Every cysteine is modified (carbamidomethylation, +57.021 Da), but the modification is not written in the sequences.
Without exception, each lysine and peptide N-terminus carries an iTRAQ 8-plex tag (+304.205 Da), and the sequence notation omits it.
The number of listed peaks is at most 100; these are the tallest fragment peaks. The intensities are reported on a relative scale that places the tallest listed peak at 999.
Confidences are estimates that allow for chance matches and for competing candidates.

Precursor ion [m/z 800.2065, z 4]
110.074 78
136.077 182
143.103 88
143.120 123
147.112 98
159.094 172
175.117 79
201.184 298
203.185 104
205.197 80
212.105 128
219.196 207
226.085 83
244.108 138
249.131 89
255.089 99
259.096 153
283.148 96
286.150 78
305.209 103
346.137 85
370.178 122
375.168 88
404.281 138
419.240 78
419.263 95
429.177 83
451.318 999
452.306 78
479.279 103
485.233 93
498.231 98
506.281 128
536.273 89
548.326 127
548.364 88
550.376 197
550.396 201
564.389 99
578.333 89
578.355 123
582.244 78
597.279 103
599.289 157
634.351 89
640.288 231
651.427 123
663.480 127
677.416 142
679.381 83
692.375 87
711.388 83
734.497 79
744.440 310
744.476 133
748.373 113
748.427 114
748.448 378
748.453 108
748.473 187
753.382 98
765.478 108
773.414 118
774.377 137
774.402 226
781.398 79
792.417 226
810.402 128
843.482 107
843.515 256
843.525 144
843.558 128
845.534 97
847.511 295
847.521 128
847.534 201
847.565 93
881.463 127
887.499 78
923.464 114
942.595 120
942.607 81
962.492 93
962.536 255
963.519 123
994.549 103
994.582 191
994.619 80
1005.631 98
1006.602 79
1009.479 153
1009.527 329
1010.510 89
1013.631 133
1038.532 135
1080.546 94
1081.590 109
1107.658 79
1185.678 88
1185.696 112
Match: SSVVAVFIANEENSAITGVGVDALVK [0.90]
Molecular formula: C128[13C]14H237N35[15N]2O45
Theoretical neutral mass: 3196.7805 Da
Precursor error: +5.1 ppm
Backbone bonds with an ion: 12 of 25
From protein: Acetylornithine deacetylase (Ahy_B05g079769, A0A444ZAW8)
Species: Arachis hypogaea
Measured neutral mass: 3196.797 Da
Order not fixed by the main ion series: S1-S2, A9-V19, G20-D22
Interpreted peaks:
451.32 → y1
479.28 → b2
550.40 → y2
578.36 → b3
663.48 → y3
677.42 → b4
734.50 → y4
748.45 → b5
847.52 → b6
994.58 → b7
1005.63 → y7
1107.66 → b8
Probably co-isolated: VSGPVVVADGMAGAAMYELVR/3 at m/z 799.43, with y5 679.38, b6 843.53, y7 881.46, b7 942.60, b8 1013.63, b10 1185.68

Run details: Source organism: Arachis hypogaea. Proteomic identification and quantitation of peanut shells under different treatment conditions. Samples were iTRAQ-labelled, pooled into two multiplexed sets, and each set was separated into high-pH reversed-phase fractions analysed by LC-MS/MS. Sample details: run type: fraction series; material: shell; extract: high-pH reversed-phase peptide fraction; itraq channels: mixed treatment conditions. The digesting enzyme was trypsin. Mass spectrometer: TripleTOF 5600.